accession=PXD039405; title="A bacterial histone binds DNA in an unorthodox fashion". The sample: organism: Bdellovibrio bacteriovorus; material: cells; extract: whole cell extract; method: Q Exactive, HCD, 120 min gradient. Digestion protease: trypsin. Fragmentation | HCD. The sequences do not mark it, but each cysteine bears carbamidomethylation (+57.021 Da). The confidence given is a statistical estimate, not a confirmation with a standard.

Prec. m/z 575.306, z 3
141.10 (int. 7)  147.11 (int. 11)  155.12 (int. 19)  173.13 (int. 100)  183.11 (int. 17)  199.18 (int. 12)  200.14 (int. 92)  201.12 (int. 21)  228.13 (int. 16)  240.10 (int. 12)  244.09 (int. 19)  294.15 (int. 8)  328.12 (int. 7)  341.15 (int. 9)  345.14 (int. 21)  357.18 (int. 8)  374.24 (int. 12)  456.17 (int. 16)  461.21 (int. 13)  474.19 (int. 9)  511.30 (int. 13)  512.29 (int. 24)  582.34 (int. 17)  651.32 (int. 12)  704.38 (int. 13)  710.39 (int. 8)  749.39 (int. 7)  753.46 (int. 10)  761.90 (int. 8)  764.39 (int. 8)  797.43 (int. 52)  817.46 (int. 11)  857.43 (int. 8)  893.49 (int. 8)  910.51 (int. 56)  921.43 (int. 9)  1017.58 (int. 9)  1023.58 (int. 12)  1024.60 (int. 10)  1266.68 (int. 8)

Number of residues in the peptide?
The peptide has 15 residues.

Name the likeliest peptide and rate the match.
NIETDQILSQAHNLK, confident

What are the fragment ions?
173.13 → int(LS-CO)
200.14 → a2
910.51 → y8
797.43 → y7
201.12 → int(LS)
345.14 → int(TDQ)
244.09 → int(DQ)
183.11 → int(LS-H2O)
582.34 → y5
228.13 → b2
511.30 → y4
374.24 → y3
147.11 → y1
474.19 → int(ETDQ)
1266.68 → y11
357.18 → b3
893.49 → y8-NH3
710.39 → y6